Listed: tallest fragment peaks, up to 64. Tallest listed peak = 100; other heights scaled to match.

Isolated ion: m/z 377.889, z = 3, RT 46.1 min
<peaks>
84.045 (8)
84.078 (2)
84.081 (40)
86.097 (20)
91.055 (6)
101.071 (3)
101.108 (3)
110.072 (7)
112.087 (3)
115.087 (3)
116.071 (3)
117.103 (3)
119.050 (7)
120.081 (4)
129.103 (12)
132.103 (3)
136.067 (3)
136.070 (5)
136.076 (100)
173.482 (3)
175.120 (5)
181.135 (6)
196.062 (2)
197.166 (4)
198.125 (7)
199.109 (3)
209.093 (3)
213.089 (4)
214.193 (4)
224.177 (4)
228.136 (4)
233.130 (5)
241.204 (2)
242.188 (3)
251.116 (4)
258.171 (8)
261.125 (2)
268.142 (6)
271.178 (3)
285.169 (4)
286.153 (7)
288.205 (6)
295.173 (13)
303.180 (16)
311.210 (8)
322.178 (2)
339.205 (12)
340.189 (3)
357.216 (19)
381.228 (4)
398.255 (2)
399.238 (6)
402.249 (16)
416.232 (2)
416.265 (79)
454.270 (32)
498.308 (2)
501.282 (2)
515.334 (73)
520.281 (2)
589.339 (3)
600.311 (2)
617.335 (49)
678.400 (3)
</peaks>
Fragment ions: 132.103 (y1 +L), 288.205 (y2 +R), 416.265 (y3 +Q), 515.334 (y4 +V), 258.171 (y4^2), 678.400 (y5 +Y), 242.188 (b2 +KL), 357.216 (b3 +D), 454.270 (b4 +P), 617.335 (b5 +Y), 271.178 (y2-17), 398.255 (y3-18), 399.238 (y3-17), 498.308 (y4-17), 224.177 (b2-18), 339.205 (b3-18), 340.189 (b3-17), 600.311 (b5-17), 101.108 (a1), 214.193 (a2), 589.339 (a5), 213.089 (int. DP), 228.136 (int. VQ), 233.130 (int. PY-28), 261.125 (int. PY), 285.169 (int. QR), 84.045 (Q-17 immonium), 84.081 (K-17 immonium), 86.097 (L/I immonium), 101.071 (Q immonium), 112.087 (R-17 immonium), 136.076 (Y immonium)
Best hit: KLDPYVQRL - 99%
Calculated monoisotopic mass: 1130.6448 Da
Cleavages seen: 7 of 8
From protein: Cytoplasmic dynein 1 heavy chain 1 (DYNC1H1, Q14204)
Location: 828-836
Precursor neutral mass: 1130.645 Da

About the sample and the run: Species: Homo sapiens. Recorded for this sample: run type: fraction series; strain: SK-N-MC expressing HLA-A*02:01; material: cells; health: Ewing sarcoma; treatment: interferon gamma; dose: 100 IU/mL; time: 24 h; extract: HLA class I peptides (bb7.2 immunoprecipitation); fraction: 8. These are peptides measured without any protease digest. Peptides were fragmented with HCD and the spectra were recorded on Orbitrap Fusion.